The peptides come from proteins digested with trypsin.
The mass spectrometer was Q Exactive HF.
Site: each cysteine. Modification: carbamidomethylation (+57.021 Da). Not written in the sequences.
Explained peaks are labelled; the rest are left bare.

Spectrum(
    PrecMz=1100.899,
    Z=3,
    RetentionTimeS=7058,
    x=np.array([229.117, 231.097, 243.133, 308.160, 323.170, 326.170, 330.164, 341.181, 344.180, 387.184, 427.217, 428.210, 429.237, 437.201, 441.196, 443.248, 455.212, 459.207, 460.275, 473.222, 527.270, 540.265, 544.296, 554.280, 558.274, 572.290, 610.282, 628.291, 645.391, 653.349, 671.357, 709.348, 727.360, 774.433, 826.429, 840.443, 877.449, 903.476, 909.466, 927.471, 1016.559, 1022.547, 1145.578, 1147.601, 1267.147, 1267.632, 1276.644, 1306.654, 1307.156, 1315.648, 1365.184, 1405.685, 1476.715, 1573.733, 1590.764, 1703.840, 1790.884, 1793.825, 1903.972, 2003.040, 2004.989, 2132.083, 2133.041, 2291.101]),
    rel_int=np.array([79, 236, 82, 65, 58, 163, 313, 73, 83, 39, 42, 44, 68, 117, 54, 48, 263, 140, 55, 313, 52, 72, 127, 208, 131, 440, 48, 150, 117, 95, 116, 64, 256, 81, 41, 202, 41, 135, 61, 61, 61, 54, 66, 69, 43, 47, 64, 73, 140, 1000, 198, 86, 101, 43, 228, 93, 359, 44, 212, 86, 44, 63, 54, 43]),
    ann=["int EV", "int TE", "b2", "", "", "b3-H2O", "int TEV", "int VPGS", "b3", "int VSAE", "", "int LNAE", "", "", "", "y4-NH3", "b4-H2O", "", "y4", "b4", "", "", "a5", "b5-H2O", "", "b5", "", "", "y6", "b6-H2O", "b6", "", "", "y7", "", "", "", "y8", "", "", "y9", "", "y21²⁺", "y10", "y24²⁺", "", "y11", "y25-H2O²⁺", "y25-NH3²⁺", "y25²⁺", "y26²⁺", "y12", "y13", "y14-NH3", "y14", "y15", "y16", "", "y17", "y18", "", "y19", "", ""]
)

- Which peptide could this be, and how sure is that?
  EITEVVPGSVSAEVISLNAEEMIEEGKELAK [99%]

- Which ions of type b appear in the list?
  b2, b3, b4, b5 and b6.

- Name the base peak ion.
  The ion at m/z 1315.648 is y25²⁺, corresponding to the last 25 residues (PGSVSAEVISLNAEEMIEEGKELAK), charge 2+.

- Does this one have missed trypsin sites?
  1, on the C-terminal side of K27.